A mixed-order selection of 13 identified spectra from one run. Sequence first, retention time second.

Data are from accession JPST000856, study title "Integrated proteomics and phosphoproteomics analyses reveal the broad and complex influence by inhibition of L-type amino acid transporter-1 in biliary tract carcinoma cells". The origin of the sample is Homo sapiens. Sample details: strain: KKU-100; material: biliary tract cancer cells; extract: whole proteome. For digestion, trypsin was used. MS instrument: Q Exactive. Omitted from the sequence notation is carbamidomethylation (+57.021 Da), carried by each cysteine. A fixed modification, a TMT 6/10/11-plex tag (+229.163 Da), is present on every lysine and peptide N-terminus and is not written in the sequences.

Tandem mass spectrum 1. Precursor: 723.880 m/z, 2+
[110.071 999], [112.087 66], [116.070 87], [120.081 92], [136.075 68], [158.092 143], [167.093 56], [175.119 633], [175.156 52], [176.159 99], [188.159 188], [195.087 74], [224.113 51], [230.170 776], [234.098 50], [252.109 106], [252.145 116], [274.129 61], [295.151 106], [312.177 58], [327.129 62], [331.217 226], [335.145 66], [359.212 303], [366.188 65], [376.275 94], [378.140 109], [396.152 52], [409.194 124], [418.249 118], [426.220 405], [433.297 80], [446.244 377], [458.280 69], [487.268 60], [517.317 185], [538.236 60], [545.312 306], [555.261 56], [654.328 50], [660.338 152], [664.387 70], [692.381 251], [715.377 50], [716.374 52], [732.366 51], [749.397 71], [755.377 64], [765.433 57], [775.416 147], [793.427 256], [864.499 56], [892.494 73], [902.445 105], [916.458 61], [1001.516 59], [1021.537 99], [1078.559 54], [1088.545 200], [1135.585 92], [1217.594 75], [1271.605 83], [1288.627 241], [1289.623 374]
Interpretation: ESVFTVEGGHR
Assignment confidence: 99%
Close rivals: none
Peak identities:
175.119 → y1
312.177 → y2
426.220 → y4
555.261 → y5
654.328 → y6
755.377 → y7
902.445 → y8
1001.516 → y9
1088.545 → y10
359.212 → b1
446.244 → b2
545.312 → b3
692.381 → b4
793.427 → b5
892.494 → b6
1021.537 → b7
1078.559 → b8
1135.585 → b9
158.092 → y1-NH3
295.151 → y2-NH3
409.194 → y4-NH3
538.236 → y5-NH3
775.416 → b5-H2O
331.217 → a1
418.249 → a2
517.317 → a3
664.387 → a4
765.433 → a5
864.499 → a6
167.093 → internal GH-CO
195.087 → internal GH
252.109 → internal GGH
110.071 → immonium H
112.087 → immonium R-NH3
120.081 → immonium F
230.170 → intact tag
Elution time: 63.9 minutes

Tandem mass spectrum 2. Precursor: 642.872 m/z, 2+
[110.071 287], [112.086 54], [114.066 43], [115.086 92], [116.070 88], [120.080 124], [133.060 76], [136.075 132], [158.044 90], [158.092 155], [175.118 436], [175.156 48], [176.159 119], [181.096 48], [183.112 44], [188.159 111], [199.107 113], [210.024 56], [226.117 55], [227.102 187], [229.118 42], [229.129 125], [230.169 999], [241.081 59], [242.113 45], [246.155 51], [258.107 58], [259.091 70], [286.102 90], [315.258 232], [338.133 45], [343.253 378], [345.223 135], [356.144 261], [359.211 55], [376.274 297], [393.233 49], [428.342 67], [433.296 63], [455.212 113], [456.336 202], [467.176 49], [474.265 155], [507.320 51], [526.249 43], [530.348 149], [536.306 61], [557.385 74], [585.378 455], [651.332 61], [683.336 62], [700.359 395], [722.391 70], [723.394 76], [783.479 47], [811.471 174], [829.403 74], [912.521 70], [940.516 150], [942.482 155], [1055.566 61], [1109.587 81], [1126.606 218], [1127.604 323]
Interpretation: LIEPEEVAR
Assignment confidence: 99%
Close rivals: none
Peak identities:
175.118 → y1
246.155 → y2
345.223 → y3
474.265 → y4
700.359 → y6
829.403 → y7
942.482 → y8
343.253 → b1
456.336 → b2
585.378 → b3
811.471 → b5
940.516 → b6
158.092 → y1-NH3
229.129 → y2-NH3
683.336 → y6-NH3
315.258 → a1
428.342 → a2
557.385 → a3
783.479 → a5
912.521 → a6
338.133 → internal EPE-H2O
356.144 → internal EPE
455.212 → internal PEEV
526.249 → internal PEEVA
112.086 → immonium R-NH3
230.169 → intact tag
Elution time: 80.2 minutes

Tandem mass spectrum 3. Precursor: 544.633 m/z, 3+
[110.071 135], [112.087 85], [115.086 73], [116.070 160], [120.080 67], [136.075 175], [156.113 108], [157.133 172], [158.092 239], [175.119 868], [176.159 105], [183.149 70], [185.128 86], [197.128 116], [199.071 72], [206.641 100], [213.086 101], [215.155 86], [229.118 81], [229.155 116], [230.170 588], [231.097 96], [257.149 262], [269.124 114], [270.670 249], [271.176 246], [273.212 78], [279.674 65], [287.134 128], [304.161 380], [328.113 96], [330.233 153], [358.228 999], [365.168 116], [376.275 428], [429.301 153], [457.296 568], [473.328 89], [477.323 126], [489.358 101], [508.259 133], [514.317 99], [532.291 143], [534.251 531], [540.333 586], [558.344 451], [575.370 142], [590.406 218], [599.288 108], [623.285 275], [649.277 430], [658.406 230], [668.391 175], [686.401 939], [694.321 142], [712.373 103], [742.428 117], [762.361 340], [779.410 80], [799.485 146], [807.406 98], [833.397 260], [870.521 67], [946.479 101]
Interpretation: QVTQLAIDTEER
Assignment confidence: 99%
Close rivals: none
Peak identities:
175.119 → y1
304.161 → y2
534.251 → y4
649.277 → y5
762.361 → y6
833.397 → y7
946.479 → y8
358.228 → b1
457.296 → b2
558.344 → b3
686.401 → b4
799.485 → b5
870.521 → b6
158.092 → y1-NH3
287.134 → y2-NH3
540.333 → b3-H2O
668.391 → b4-H2O
330.233 → a1
429.301 → a2
658.406 → a4
157.133 → internal LA-CO
185.128 → internal LA
213.086 → internal TE-H2O
229.118 → internal ID
231.097 → internal TE
112.087 → immonium R-NH3
230.170 → intact tag
Elution time: 80.8 minutes

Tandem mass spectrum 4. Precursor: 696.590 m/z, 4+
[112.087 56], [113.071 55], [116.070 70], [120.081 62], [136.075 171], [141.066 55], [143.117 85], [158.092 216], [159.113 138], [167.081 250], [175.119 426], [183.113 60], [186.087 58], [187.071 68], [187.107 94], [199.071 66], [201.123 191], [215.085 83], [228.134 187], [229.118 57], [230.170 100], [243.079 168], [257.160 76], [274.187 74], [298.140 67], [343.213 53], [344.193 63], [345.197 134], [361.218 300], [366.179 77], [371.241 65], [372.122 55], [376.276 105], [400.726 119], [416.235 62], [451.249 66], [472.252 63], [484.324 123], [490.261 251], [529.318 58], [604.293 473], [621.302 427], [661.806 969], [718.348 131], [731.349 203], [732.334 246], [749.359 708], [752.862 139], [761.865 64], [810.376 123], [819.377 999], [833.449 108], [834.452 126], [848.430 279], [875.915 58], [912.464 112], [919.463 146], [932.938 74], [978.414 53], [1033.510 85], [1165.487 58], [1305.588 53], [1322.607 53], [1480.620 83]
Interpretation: DALRDEYDDLSDLNAVQMESVR
Assignment confidence: 99%
Close rivals: none
Peak identities:
175.119 → y1
274.187 → y2
361.218 → y3
490.261 → y4
621.302 → y5
749.359 → y6
848.430 → y7
919.463 → y8
1033.510 → y9
345.197 → b1
416.235 → b2
529.318 → b3
343.213 → b4 2+
400.726 → b5 2+
604.293 → b8 2+
1322.607 → b9
661.806 → b9 2+
718.348 → b10 2+
761.865 → b11 2+
819.377 → b12 2+
875.915 → b13 2+
932.938 → b14 2+
158.092 → y1-NH3
257.160 → y2-NH3
344.193 → y3-NH3
472.252 → y4-H2O
731.349 → y6-H2O
732.334 → y6-NH3
366.179 → y6-H2O 2+
912.464 → b6-NH3
1305.588 → b9-NH3
752.862 → b11-H2O 2+
810.376 → b12-H2O 2+
159.113 → internal SV-CO
183.113 → internal LS-H2O
186.087 → internal NA
187.107 → internal SV
201.123 → internal LS
228.134 → internal LN
229.118 → internal DL
112.087 → immonium R-NH3
136.075 → immonium Y
230.170 → intact tag
Elution time: 114.5 minutes

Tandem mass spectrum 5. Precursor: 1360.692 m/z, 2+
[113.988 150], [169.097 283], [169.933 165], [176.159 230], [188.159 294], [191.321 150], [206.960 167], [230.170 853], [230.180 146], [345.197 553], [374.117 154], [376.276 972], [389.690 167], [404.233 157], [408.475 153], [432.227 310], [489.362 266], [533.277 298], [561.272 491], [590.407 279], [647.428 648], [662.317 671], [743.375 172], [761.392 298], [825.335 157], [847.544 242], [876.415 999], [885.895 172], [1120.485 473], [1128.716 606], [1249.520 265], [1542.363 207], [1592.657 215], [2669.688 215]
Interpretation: DSETVDEDEEVDPALTVGTIK
Assignment confidence: 99%
Close rivals: none
Peak identities:
376.276 → y1
489.362 → y2
590.407 → y3
647.428 → y4
847.544 → y6
1128.716 → y9
345.197 → b1
432.227 → b2
561.272 → b3
662.317 → b4
761.392 → b5
876.415 → b6
1120.485 → b8
1249.520 → b9
1592.657 → b12
743.375 → b5-H2O
404.233 → a2
533.277 → a3
169.097 → internal PA
374.117 → internal EDE
230.170 → intact tag
Elution time: 105.6 minutes

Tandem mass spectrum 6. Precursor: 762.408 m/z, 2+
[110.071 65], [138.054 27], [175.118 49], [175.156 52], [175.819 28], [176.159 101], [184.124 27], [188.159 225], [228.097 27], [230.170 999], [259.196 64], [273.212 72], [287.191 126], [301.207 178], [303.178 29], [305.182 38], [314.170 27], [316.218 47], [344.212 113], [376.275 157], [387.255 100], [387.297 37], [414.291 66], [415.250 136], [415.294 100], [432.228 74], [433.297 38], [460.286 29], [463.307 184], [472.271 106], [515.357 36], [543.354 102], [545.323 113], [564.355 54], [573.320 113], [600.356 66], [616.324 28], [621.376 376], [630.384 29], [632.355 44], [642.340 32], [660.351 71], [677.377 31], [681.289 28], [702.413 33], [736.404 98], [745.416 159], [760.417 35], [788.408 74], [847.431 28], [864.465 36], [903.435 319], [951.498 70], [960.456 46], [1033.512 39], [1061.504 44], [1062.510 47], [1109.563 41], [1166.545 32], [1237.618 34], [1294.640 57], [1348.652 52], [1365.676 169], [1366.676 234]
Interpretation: GGAGTSQDGTSK
Assignment confidence: 99%
Close rivals: none
Peak identities:
376.275 → y1
463.307 → y2
564.355 → y3
621.376 → y4
736.404 → y5
864.465 → y6
951.498 → y7
1109.563 → y9
1237.618 → y11
287.191 → b1
344.212 → b2
415.250 → b3
472.271 → b4
573.320 → b5
660.351 → b6
788.408 → b7
903.435 → b8
960.456 → b9
1061.504 → b10
847.431 → y6-NH3
642.340 → b6-H2O
259.196 → a1
316.218 → a2
387.255 → a3
545.323 → a5
632.355 → a6
760.417 → a7
1033.512 → a10
230.170 → intact tag
1062.510 → b10 isotope
Elution time: 38.1 minutes

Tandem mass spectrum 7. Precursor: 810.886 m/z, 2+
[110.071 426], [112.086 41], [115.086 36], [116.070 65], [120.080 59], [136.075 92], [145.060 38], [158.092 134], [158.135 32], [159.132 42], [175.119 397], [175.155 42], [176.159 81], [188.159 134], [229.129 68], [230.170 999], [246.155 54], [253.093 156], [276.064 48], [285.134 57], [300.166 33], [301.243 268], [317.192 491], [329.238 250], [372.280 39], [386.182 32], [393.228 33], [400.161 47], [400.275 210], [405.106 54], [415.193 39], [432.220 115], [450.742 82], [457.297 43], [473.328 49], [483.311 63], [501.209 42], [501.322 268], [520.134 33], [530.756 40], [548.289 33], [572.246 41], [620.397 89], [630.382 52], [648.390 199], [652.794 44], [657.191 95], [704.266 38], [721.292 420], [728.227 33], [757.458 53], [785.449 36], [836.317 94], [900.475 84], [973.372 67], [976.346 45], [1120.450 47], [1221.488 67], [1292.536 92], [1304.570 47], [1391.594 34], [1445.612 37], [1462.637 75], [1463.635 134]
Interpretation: VATFHDCEDAAR
Assignment confidence: 99%
Close rivals: none
Peak identities:
175.119 → y1
246.155 → y2
317.192 → y3
432.220 → y4
721.292 → y6
836.317 → y7
973.372 → y8
1120.450 → y9
1221.488 → y10
1292.536 → y11
329.238 → b1
400.275 → b2
501.322 → b3
648.390 → b4
785.449 → b5
900.475 → b6
450.742 → b6 2+
530.756 → b7 2+
1304.570 → b9
652.794 → b9 2+
158.092 → y1-NH3
229.129 → y2-NH3
300.166 → y3-NH3
415.193 → y4-NH3
704.266 → y6-NH3
483.311 → b3-H2O
630.382 → b4-H2O
301.243 → a1
372.280 → a2
473.328 → a3
620.397 → a4
757.458 → a5
253.093 → internal HD
276.064 → internal DC
285.134 → internal FH
386.182 → internal TFH
400.161 → internal FHD
405.106 → internal DCE
501.209 → internal TFHD
520.134 → internal DCED
110.071 → immonium H
112.086 → immonium R-NH3
120.080 → immonium F
230.170 → intact tag
Elution time: 56.1 minutes

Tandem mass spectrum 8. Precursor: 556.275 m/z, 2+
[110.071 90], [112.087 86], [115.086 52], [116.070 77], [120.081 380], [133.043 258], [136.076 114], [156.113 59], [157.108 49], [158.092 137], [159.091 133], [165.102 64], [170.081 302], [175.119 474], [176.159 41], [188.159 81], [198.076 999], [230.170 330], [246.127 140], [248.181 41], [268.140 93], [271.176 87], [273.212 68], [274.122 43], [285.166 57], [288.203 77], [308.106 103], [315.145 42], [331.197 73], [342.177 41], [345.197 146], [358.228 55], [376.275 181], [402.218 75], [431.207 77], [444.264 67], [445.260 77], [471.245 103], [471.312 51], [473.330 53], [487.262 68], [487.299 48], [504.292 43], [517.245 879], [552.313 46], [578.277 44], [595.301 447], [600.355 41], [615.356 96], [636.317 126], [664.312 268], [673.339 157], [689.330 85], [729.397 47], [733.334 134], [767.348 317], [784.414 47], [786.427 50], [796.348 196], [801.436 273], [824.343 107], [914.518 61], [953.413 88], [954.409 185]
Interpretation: DGDFCIR
Assignment confidence: 99%
Close rivals: none
Peak identities:
175.119 → y1
288.203 → y2
595.301 → y4
767.348 → y6
345.197 → b1
402.218 → b2
517.245 → b3
664.312 → b4
824.343 → b5
157.108 → y1-H2O
158.092 → y1-NH3
271.176 → y2-NH3
431.207 → y3-NH3
578.277 → y4-NH3
636.317 → a4
796.348 → a5
112.087 → immonium R-NH3
120.081 → immonium F
133.043 → immonium C(cam)
230.170 → intact tag
Elution time: 68.2 minutes

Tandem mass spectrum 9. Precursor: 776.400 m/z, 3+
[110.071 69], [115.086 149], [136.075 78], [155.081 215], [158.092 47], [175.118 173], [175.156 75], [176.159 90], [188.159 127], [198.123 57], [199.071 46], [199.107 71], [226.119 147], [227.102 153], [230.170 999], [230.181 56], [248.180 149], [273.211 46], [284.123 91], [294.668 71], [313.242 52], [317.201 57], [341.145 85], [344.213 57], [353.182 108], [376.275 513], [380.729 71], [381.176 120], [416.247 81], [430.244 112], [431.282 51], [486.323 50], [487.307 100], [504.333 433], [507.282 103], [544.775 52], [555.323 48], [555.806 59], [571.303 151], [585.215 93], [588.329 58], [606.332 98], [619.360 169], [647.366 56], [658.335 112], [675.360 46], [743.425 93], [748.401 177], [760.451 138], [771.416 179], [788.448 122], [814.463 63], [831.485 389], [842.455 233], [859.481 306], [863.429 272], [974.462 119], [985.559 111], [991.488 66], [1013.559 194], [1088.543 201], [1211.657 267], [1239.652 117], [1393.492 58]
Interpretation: SRDSLAPGPEPQDEDQK
Assignment confidence: 99%
Close rivals: none
Peak identities:
376.275 → y1
504.333 → y2
619.360 → y3
748.401 → y4
863.429 → y5
991.488 → y6
1088.543 → y7
544.775 → y7 2+
317.201 → b1
588.329 → b3
294.668 → b3 2+
675.360 → b4
788.448 → b5
859.481 → b6
430.244 → b6 2+
1013.559 → b8
507.282 → b8 2+
555.806 → b9 2+
1239.652 → b10
486.323 → y2-H2O
487.307 → y2-NH3
974.462 → y6-NH3
571.303 → b3-NH3
658.335 → b4-NH3
771.416 → b5-NH3
842.455 → b6-NH3
647.366 → a4
760.451 → a5
831.485 → a6
985.559 → a8
1211.657 → a10
155.081 → internal PG
198.123 → internal PQ-CO
199.107 → internal PE-CO
226.119 → internal PQ
227.102 → internal PE
284.123 → internal GPE
341.145 → internal PQD
381.176 → internal PGPE
585.215 → internal PQDED
230.170 → intact tag
Elution time: 60.3 minutes

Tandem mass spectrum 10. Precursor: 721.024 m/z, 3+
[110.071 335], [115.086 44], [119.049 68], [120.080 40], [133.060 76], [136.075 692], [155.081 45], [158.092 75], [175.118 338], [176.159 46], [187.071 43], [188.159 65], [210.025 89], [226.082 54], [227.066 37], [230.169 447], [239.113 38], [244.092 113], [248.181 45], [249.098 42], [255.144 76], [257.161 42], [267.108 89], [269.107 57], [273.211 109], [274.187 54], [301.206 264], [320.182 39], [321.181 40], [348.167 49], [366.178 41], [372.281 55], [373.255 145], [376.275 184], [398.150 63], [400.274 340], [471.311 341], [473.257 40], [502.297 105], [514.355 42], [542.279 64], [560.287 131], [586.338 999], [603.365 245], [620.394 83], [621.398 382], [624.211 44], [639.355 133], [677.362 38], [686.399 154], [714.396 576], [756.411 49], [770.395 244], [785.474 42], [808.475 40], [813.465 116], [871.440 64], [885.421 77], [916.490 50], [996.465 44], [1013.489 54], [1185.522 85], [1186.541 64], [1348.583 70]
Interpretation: AVADQVYGDQDMHEVVR
Assignment confidence: 99%
Close rivals: none
Peak identities:
175.118 → y1
274.187 → y2
373.255 → y3
502.297 → y4
639.355 → y5
320.182 → y5 2+
770.395 → y6
885.421 → y7
1185.522 → y10
1348.583 → y11
301.206 → b1
400.274 → b2
471.311 → b3
586.338 → b4
714.396 → b5
813.465 → b6
158.092 → y1-NH3
257.161 → y2-NH3
273.211 → a1
372.281 → a2
686.399 → a5
785.474 → a6
187.071 → internal AD
239.113 → internal HE-CO
244.092 → internal DQ
249.098 → internal HE-H2O
267.108 → internal HE
269.107 → internal MH
348.167 → internal HEV-H2O
366.178 → internal HEV
398.150 → internal MHE
110.071 → immonium H
136.075 → immonium Y
230.169 → intact tag
Elution time: 79.6 minutes

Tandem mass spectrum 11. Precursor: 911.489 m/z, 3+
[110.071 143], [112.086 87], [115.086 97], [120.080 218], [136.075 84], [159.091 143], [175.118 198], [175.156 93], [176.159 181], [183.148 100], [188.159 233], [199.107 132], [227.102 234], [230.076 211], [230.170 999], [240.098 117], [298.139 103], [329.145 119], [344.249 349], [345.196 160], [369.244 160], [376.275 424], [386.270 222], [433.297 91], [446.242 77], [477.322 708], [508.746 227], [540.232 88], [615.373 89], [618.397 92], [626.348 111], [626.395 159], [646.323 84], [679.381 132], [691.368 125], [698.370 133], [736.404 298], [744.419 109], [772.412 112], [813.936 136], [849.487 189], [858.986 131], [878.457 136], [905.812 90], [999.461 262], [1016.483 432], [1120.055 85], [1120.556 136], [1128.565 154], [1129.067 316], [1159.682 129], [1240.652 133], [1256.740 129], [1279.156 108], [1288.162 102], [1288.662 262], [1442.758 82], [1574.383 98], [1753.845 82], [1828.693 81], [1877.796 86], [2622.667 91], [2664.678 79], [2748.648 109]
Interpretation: RQEEEDLLRVEEQLGSDTK
Assignment confidence: 99%
Close rivals: none
Peak identities:
376.275 → y1
477.322 → y2
679.381 → y4
736.404 → y5
849.487 → y6
858.986 → y13 2+
386.270 → b1
772.412 → b4
1016.483 → b6
508.746 → b6 2+
813.936 → b11 2+
878.457 → b12 2+
1128.565 → b17 2+
626.348 → b3-NH3
999.461 → b6-NH3
691.368 → b9-NH3 2+
1120.055 → b17-NH3 2+
615.373 → a3
744.419 → a4
905.812 → p-NH3 3+
112.086 → immonium R-NH3
230.170 → intact tag
1120.556 → b17-NH3 2+ isotope
1129.067 → b17 2+ isotope
Elution time: 108.8 minutes

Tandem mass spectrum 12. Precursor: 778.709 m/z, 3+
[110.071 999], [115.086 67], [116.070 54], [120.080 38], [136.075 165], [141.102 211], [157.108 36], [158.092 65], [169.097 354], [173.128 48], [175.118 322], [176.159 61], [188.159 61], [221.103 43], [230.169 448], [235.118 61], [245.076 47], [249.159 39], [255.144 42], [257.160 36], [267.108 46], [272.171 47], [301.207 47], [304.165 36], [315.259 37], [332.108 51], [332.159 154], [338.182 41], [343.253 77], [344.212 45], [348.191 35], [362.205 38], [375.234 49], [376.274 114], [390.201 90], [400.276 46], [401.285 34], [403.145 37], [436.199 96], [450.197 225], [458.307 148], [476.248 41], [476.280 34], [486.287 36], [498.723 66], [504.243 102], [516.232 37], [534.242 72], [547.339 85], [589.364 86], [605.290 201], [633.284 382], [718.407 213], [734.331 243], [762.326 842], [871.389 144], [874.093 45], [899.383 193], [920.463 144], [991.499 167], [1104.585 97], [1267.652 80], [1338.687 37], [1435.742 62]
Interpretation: CNEEHPAYLASDEITTVR
Assignment confidence: 99%
Close rivals: none
Peak identities:
175.118 → y1
375.234 → y3
476.280 → y4
589.364 → y5
718.407 → y6
920.463 → y8
991.499 → y9
1104.585 → y10
1267.652 → y11
1338.687 → y12
1435.742 → y13
390.201 → b1
504.243 → b2
633.284 → b3
762.326 → b4
899.383 → b5
450.197 → b5 2+
498.723 → b6 2+
534.242 → b7 2+
157.108 → y1-H2O
158.092 → y1-NH3
257.160 → y2-NH3
362.205 → a1
476.248 → a2
605.290 → a3
734.331 → a4
871.389 → a5
141.102 → internal PA-CO
169.097 → internal PA
235.118 → internal HP
245.076 → internal DE
267.108 → internal EH
332.108 → internal SDE
332.159 → internal PAY
348.191 → internal AYL
403.145 → internal ASDE
110.071 → immonium H
136.075 → immonium Y
230.169 → intact tag
Elution time: 79.6 minutes

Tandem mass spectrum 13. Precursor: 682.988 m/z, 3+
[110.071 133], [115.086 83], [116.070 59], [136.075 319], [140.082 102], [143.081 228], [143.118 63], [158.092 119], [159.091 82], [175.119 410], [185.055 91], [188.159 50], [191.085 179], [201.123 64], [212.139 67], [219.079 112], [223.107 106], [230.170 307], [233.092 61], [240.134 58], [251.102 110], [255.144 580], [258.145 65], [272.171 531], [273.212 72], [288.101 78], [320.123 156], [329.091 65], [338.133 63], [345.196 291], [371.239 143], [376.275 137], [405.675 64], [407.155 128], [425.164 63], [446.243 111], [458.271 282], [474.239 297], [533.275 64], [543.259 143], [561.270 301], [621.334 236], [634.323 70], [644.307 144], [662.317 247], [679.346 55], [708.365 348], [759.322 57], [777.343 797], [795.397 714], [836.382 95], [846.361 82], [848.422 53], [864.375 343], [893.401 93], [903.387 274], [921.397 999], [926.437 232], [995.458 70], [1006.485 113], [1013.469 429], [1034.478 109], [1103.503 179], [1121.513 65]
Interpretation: DESTDSGLSMSSYSVPR
Assignment confidence: 99%
Close rivals: none
Peak identities:
175.119 → y1
272.171 → y2
371.239 → y3
458.271 → y4
621.334 → y5
708.365 → y6
795.397 → y7
926.437 → y8
1013.469 → y9
345.196 → b1
474.239 → b2
561.270 → b3
662.317 → b4
777.343 → b5
864.375 → b6
921.397 → b7
1034.478 → b8
1121.513 → b9
158.092 → y1-NH3
255.144 → y2-NH3
995.458 → y9-H2O
543.259 → b3-H2O
644.307 → b4-H2O
846.361 → b6-H2O
903.387 → b7-H2O
1103.503 → b9-H2O
446.243 → a2
533.275 → a3
634.323 → a4
836.382 → a6
893.401 → a7
1006.485 → a8
191.085 → internal SM-CO
201.123 → internal LS
219.079 → internal SM
223.107 → internal SY-CO
233.092 → internal SY-H2O
240.134 → internal SGL-H2O
251.102 → internal SY
258.145 → internal SGL
320.123 → internal SSY-H2O
338.133 → internal SSY
425.164 → internal SSYS
136.075 → immonium Y
230.170 → intact tag
Elution time: 84.9 minutes